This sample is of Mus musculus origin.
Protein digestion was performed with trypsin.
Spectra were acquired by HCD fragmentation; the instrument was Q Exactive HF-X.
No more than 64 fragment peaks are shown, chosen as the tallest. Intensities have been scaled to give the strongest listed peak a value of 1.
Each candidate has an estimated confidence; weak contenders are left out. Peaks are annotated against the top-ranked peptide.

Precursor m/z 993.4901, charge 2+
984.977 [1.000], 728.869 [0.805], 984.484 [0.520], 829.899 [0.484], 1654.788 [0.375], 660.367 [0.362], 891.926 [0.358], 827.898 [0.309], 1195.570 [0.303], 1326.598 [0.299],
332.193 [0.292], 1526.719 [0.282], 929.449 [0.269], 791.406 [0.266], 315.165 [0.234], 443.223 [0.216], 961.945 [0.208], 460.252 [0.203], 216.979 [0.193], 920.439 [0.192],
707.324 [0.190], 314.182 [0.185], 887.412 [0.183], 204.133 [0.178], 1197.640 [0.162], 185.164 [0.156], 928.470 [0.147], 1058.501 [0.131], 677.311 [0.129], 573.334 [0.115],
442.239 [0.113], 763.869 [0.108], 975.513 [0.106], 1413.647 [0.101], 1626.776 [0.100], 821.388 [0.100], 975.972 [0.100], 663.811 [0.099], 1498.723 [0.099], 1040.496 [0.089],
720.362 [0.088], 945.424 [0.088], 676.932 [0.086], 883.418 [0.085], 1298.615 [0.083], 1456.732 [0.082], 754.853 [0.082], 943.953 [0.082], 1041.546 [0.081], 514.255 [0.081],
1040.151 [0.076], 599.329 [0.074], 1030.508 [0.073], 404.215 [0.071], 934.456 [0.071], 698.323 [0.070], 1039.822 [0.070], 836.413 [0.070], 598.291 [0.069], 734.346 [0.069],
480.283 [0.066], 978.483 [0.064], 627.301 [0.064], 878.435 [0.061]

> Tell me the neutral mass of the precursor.
1984.966 Da, the result of (m/z minus 1.00728) times 2.

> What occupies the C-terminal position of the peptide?
Lysine, written K.

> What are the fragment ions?
mz,ion
984.977,precursor-NH3++
728.869,y13++
984.484,precursor-H2O++
829.899,y15++
1654.788,b15
660.367,y6
891.926,b16++
827.898,b15++
1195.570,b11
1326.598,b12
332.193,y3
1526.719,b14
791.406,y7
315.165,y3-NH3
443.223,y4-NH3
460.252,y4
920.439,b17++
707.324,b13++
314.182,y3-H2O
887.412,y16++
204.133,y2
1197.640,y10
185.164,a2
928.470,y8
1058.501,b10
573.334,y5
442.239,y4-H2O
763.869,b14++
1413.647,b13
821.388,y15-NH3++
663.811,b12++
1498.723,a14
1040.496,b10-H2O
720.362,y13-NH3++
945.424,b9
883.418,b16-NH3++
1298.615,a12
1456.732,y13
754.853,b14-H2O++
943.953,y17++
1041.546,y9
599.329,y10++
698.323,b13-H2O++
598.291,b11++

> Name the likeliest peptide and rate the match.
VLDSDGSDRLHMSLQQGK (99%)

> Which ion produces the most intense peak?
Peak at m/z 984.977, assigned precursor-NH3++: the whole peptide after loss of ammonia.